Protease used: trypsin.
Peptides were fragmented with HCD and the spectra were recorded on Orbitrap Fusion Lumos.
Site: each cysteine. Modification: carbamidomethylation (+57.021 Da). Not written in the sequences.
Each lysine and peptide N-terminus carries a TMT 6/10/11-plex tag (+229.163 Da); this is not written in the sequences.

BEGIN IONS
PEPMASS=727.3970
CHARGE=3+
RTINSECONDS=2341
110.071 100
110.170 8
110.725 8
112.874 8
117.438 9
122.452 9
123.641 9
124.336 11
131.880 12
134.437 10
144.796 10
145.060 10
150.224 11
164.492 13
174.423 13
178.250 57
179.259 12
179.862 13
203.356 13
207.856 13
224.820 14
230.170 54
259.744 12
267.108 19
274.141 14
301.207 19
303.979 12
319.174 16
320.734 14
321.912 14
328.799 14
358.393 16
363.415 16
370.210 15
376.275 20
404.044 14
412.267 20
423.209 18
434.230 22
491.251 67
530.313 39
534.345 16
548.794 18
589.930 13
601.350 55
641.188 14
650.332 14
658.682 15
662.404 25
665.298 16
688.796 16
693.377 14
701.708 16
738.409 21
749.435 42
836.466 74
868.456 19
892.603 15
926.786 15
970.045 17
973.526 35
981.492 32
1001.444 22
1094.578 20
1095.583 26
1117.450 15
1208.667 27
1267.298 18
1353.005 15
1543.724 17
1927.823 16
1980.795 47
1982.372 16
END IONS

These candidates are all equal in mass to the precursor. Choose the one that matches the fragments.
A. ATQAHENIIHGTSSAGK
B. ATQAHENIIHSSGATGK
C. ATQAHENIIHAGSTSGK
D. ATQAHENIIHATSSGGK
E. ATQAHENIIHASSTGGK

Option: B; peptide: ATQAHENIIHSSGATGK.

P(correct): 0.99
Ions assigned:
376.275,y1
534.345,y3
662.404,y5
749.435,y6
836.466,y7
973.526,y8
301.207,b1
530.313,b3
601.350,b4
738.409,b5
434.230,b6^2
981.492,b7
491.251,b7^2
1094.578,b8
110.071,H immonium
230.170,tag ion
1095.583,b8+i